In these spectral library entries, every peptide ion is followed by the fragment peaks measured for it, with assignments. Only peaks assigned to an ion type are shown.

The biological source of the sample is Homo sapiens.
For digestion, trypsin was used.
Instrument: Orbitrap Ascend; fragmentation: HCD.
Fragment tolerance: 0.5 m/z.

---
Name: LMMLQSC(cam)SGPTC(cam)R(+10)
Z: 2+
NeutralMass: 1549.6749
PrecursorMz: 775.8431
peaks:
  217.09: 51  # a2
  245.11: 96  # b2
  376.18: 30  # b3
  428.19: 18  # y3-H2O
  543.25: 32  # y4
  687.37: 39  # y6
  766.73: 20  # parent-H2O^2+
  847.44: 40  # y7
  934.46: 100  # y8
  1062.51: 87  # y9
  1175.46: 66  # y10
  1306.59: 26  # y11
ID confidence: 99%

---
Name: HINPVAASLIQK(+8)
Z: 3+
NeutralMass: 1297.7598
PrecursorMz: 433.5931
peaks:
  137.12: 33  # y1-H2O
  155.16: 19  # y1
  233.21: 18  # b2-H2O
  251.20: 18  # b2
  347.17: 54  # b3-H2O
  365.20: 100  # b3
  596.45: 19  # y5
  667.50: 20  # y6
  738.50: 53  # y7
ID confidence: 99%

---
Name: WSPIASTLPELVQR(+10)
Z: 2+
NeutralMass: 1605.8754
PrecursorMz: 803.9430
peaks:
  185.08: 10  # y1
  313.19: 5  # y2
  353.10: 8  # b3-H2O
  395.24: 6  # y3-NH3
  456.25: 11  # a4
  525.33: 10  # y4
  555.38: 8  # b5
  654.56: 5  # y5
  667.44: 13  # y12^2+
  733.48: 6  # y6-H2O
  751.50: 100  # y6
  795.06: 9  # parent-H2O^2+
  864.59: 31  # y7
  965.70: 26  # y8
  1034.56: 5  # y9-H2O
  1052.65: 65  # y9
  1053.66: 7  # y9 iso1
  1105.67: 6  # y10-H2O
  1123.67: 84  # y10
  1124.51: 7  # y10 iso1
  1236.75: 14  # y11
  1333.80: 21  # y12
  1420.92: 5  # y13
ID confidence: 99%

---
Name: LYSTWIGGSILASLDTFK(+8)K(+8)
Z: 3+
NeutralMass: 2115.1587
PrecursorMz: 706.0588
peaks:
  159.07: 60  # imm(W)
  249.14: 86  # a2
  270.08: 27  # y4^2+
  277.13: 31  # b2
  519.86: 18  # y9^2+
  539.37: 22  # y4
  654.40: 33  # y5
  676.89: 34  # y13^2+
  733.43: 37  # y14^2+
  767.56: 20  # y6
  826.47: 35  # y15^2+
  850.48: 18  # a8
  854.58: 68  # y7
  920.62: 30  # y17^2+
  925.51: 80  # y8
  1038.68: 66  # y9
  1151.76: 21  # y10
  1295.78: 34  # y12
  1352.79: 100  # y13
  1465.92: 35  # y14
ID confidence: 99%

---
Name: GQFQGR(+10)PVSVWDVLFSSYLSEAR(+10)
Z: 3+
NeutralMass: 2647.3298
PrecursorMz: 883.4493
peaks:
  159.01: 20  # imm(W)
  185.13: 14  # y1
  454.25: 11  # y4-H2O
  472.39: 23  # y4
  518.21: 11  # b5
  684.37: 46  # b6 or b12^2+
  698.96: 23  # y12^2+
  748.44: 17  # y6
  790.69: 14  # b14^2+
  835.53: 24  # y7
  880.48: 14  # b8
  907.53: 19  # b16^2+
  922.51: 62  # y8
  923.37: 14  # y8 iso1
  1069.55: 100  # y9
  1070.53: 12  # y9 iso1
  1164.59: 13  # y10-H2O
  1182.65: 56  # y10
  1232.05: 12  # y21^2+
  1367.81: 16  # b12
  1396.70: 29  # y12
ID confidence: 99%